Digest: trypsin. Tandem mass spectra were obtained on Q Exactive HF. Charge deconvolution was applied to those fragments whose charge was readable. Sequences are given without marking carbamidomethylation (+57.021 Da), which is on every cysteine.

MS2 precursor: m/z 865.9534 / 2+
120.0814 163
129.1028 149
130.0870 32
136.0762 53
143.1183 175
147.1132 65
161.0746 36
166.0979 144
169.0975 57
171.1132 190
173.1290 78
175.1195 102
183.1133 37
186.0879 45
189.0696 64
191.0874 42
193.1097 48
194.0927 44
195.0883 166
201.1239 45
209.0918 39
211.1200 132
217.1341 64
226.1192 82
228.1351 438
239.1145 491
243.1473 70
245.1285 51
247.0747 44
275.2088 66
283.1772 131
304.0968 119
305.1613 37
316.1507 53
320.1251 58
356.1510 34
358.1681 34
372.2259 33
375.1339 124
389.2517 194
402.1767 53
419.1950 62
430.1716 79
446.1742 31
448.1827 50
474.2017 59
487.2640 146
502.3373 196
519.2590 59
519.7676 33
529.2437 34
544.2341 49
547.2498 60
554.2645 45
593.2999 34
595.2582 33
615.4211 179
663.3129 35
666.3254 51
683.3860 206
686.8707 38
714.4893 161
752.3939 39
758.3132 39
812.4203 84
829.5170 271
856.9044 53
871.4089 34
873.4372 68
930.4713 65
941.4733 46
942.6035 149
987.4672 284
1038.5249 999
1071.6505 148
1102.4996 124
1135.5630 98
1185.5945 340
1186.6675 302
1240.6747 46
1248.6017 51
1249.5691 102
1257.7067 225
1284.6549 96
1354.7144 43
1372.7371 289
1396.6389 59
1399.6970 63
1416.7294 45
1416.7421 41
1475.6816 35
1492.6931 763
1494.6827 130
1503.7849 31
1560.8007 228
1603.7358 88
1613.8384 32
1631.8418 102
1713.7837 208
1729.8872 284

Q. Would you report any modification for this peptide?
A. None.

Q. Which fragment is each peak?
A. 147.11 y1 +K, 275.21 y2 +K, 389.25 y3 +N, 502.34 y4 +L, 615.42 y5 +L, 714.49 y6 +V, 829.52 y7 +D, 942.60 y8 +I, 1071.65 y9 +E, 1186.67 y10 +D, 1257.71 y11 +A, 1372.74 y12 +D, 686.87 y12 2+, 1503.78 y13 +M, 752.39 y13 2+, 1560.80 y14 +G, 1631.84 y15 +A, 171.11 b2 +VA, 228.14 b3 +G, 474.20 b5 +MD, 129.10 y1-H2O, 130.09 y1-NH3, 372.23 y3-NH3, 1240.67 y11-NH3, 1354.71 y12-H2O, 1613.84 y15-H2O, 143.12 a2, 304.10 internal-GMD, 375.13 internal-AGMD

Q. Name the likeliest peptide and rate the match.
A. VAGMDADEIDVLLNKK
Conf.: 99%

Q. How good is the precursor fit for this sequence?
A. Since the calculated m/z is 865.9533, the error works out to +0.1 ppm.

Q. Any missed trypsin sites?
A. Missed cleavages: 1; C-terminal to K15.

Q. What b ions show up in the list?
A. b2, b3 and b5.

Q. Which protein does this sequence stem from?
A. Acetate kinase (ackA, A0ABY3Z043), residues 261 to 276.